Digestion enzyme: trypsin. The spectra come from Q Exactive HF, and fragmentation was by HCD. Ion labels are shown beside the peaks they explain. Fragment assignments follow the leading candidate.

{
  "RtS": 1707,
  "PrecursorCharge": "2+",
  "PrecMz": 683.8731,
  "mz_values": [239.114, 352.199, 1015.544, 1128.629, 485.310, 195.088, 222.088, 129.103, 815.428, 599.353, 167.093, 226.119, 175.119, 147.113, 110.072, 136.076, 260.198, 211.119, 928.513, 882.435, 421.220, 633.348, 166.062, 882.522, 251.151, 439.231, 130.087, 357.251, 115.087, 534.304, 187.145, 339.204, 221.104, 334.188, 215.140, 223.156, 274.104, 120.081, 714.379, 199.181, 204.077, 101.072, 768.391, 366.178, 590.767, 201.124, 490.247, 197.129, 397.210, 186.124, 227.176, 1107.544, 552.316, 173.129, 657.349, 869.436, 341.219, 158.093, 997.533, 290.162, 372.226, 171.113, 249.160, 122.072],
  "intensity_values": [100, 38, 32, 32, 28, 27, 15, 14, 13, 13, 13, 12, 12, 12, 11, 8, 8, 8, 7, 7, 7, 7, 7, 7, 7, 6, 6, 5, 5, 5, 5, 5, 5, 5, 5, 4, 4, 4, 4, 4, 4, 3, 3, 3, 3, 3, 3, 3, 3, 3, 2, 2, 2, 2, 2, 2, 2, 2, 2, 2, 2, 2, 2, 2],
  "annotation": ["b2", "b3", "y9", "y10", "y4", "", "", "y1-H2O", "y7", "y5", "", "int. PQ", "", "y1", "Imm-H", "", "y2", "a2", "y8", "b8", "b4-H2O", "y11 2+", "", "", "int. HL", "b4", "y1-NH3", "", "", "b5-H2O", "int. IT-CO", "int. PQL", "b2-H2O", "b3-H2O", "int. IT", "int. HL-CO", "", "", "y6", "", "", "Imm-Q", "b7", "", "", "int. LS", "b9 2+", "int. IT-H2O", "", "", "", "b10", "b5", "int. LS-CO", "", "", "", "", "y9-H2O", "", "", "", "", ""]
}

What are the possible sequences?
THLSITDNPQLK - firm, 99%

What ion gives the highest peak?
mz=239.114; ion=b2; description=the first 2 residues (TH), charge 1+

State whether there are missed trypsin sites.
None.